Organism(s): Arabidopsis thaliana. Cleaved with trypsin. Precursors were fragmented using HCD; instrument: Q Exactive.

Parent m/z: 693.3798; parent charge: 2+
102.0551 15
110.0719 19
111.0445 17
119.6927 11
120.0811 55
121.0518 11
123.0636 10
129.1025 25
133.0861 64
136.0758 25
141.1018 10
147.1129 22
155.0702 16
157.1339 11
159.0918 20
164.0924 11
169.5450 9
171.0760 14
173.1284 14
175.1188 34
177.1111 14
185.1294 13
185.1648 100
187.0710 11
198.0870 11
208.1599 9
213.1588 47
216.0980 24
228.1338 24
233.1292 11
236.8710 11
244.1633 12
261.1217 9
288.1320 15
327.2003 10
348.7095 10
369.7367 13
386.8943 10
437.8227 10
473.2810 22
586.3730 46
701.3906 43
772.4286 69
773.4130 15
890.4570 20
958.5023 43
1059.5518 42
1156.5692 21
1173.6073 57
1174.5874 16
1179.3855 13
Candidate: VINTWADIINRA, 99%
Monoisotopic mass: 1384.7463 Da; Mass error: -0.9 ppm; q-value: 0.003; Protein match: Photosystem II protein D1 (psbA, P83755); Protein's organism: Arabidopsis thaliana; Neutral mass: 1384.745 Da; Cleavage: one end was not made by the enzyme; Stretches of unproven order: V1-I2, D7-I8, I9-A12
Explained peaks: y4 (473.2810), y6 (701.3906), y7 (772.4286), y8 (958.5023), y9 (1059.5518), y10 (1173.6073), b2 (213.1588), b3 (327.2003), y10-NH3 (1156.5692), a2 (185.1648), internal AD (187.0710), internal NT-H2O (198.0870), internal NT (216.0980), internal IN (228.1338), internal TW (288.1320), imm(W) (159.0918)